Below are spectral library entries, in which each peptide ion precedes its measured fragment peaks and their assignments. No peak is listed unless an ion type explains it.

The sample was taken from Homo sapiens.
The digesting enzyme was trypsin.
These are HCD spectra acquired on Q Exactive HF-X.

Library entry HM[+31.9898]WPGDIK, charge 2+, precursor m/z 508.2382
110.072 62 immonium H
129.102 42 y1-H2O
130.086 39 y1-NH3
147.113 71 y1
242.186 9 y2-H2O
260.197 60 y2
270.109 32 int(PGD)
273.101 9 a2
301.097 100 b2
322.123 7 int(M[+31.9898]W-CO)
350.117 13 int(M[+31.9898]W)
383.192 7 int(PGDI)
432.246 4 y4
456.189 19 int(WPGD)
459.183 4 a3
469.165 27 b3-H2O
487.176 35 b3
529.298 32 y5
641.247 5 b5
715.376 13 y6
728.281 3 a6
756.277 43 b6
869.361 5 b7
878.404 12 y7
Match probability: 90%

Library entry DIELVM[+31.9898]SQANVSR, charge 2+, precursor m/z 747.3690
201.123 100 a2
229.118 75 b2
262.152 18 y2
358.161 65 b3
761.388 45 y7
924.419 63 y8
1023.486 43 y9
1136.579 29 y10
1265.603 22 y11
Match probability: 90%

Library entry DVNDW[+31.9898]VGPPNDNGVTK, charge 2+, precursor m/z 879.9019
129.102 7 y1-H2O
130.086 8 y1-NH3
147.113 11 y1
187.108 38 a2
215.103 28 b2
230.077 20 int(ND)
248.161 17 y2
290.150 4 int(W[+31.9898]V-CO)
318.146 6 int(W[+31.9898]V)
329.146 15 b3
334.103 11 int(DW[+31.9898])
347.229 6 y3
404.251 9 y4
424.183 8 int(PPND)
433.171 5 int(DW[+31.9898]V)
444.173 16 b4
448.147 38 int(NDW[+31.9898])
471.239 7 y9^2+
518.294 21 y5
538.225 5 int(PPNDN)
547.214 10 int(VNDW[+31.9898])
595.247 4 int(PPNDNG)
633.320 4 y6
645.215 8 b5-NH3
662.242 17 b5
747.364 7 y7
844.414 15 y8
923.459 7 y9-H2O
924.445 8 y9-NH3
941.469 72 y9
980.481 7 y10-H2O
981.468 15 y10-NH3
998.490 100 y10
1097.562 12 y11
1298.598 4 y12-NH3
Match probability: 90%

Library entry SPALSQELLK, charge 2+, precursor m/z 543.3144
129.102 84 y1-H2O
130.086 39 y1-NH3
147.113 100 y1
157.097 64 a2
185.092 48 b2
238.120 12 b3-H2O
242.188 15 y2-H2O
256.129 52 b3
260.197 79 y2
458.221 19 int(LSQE)
502.321 17 y4
717.415 37 y6
830.497 22 y7
901.535 31 y8
Match probability: 99%